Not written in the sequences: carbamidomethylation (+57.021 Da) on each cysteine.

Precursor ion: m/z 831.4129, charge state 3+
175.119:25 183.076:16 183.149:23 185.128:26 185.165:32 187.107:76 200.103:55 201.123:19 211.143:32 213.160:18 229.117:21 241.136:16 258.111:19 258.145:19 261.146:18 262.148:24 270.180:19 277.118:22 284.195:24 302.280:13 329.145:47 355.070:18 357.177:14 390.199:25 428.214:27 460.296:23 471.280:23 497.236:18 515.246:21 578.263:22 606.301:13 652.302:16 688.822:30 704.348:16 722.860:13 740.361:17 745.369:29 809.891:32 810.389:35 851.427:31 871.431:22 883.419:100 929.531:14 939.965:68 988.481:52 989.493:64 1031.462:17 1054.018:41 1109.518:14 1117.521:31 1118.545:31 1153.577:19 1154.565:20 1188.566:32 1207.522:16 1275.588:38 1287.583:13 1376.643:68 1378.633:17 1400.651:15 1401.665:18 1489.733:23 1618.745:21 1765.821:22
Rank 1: SVAQEVIFEITSAEHFEDVVSR
Posterior probability: 0.99
Next best: none in contention
PTMs: none | Molecular formula: C110H170N28O38 | From protein: Thioredoxin (Esi_0073_0068, D7G6A7) | Organism: Ectocarpus siliculosus
Peaks accounted for:
175.12 y1
262.15 y2
460.30 y4
704.35 y6
851.43 y7
988.48 y8
1117.52 y9
1188.57 y10
1275.59 y11
1376.64 y12
688.82 y12^2
1489.73 y13
745.37 y13^2
1618.75 y14
809.89 y14^2
1765.82 y15
883.42 y15^2
939.97 y16^2
989.49 y17^2
1054.02 y18^2
1153.58 y20^2
187.11 b2
258.15 b3
515.25 b5
1109.52 y19-NH3^2
497.24 b5-H2O
185.17 int(VI-CO)
200.10 int(AQ)
201.12 int(EV-CO)
213.16 int(VI)
229.12 int(EV)
277.12 int(FE)
329.15 int(AQE)
357.18 int(QEV)
390.20 int(IFE)
428.21 int(VAQE)
810.39 y14^2 isotope

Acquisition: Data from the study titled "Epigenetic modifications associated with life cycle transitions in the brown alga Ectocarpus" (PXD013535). Taxonomy: Ectocarpus siliculosus. Experimental condition: strain: Ec32; material: histones from isolated nuclei; extract: acid-extracted histones, SDS-PAGE gel band, protease digest. Proteins were digested with trypsin. Measured on Q Exactive HF-X (HCD).